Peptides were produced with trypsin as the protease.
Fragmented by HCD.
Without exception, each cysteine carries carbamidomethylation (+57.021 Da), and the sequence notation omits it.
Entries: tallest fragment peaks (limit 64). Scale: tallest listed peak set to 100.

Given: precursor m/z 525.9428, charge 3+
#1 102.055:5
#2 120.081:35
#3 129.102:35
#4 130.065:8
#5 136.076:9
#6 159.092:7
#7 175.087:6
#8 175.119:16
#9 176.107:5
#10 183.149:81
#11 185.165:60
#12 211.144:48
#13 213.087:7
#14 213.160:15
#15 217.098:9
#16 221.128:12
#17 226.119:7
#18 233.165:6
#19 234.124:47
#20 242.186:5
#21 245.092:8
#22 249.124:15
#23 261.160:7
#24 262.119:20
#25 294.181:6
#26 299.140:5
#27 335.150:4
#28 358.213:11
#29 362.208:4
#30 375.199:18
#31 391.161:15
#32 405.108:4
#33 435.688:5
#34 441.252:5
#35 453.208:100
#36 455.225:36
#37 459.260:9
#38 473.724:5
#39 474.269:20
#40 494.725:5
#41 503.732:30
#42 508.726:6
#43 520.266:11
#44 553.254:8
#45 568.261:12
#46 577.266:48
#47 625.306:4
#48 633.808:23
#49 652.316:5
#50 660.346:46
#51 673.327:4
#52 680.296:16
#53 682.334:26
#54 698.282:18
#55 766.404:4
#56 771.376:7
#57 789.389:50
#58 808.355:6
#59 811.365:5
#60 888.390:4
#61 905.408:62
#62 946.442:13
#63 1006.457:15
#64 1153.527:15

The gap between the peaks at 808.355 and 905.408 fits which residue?
Gap of 97.053 observed, consistent with residue mass 97.053 for proline (P).

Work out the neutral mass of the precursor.
1574.807 Da, the result of (m/z minus 1.00728) times 3.

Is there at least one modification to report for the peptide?
No modification to report.

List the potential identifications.
VIPLFTPQCGKCR (0.99)

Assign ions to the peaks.
120.081 (imm F), 175.119 (y1), 183.149 (IP-CO internal), 185.165 (a2), 211.144 (IP internal), 213.160 (b2), 221.128 (FT-CO internal), 226.119 (PQ internal), 233.165 (LF-CO internal), 249.124 (FT internal), 261.160 (LF internal), 335.150 (y2), 358.213 (PLF internal), 362.208 (LFT internal), 453.208 (y7(2+)), 455.225 (y11(3+)), 459.260 (PLFT internal), 494.725 (y8-H2O(2+)), 503.732 (y8(2+)), 520.266 (y4), 568.261 (y9-H2O(2+)), 577.266 (y9(2+)), 633.808 (y10(2+)), 673.327 (y11-H2O(2+)), 680.296 (y5), 682.334 (y11(2+)), 808.355 (y6), 888.390 (y7-NH3), 905.408 (y7), 1006.457 (y8), 1153.527 (y9)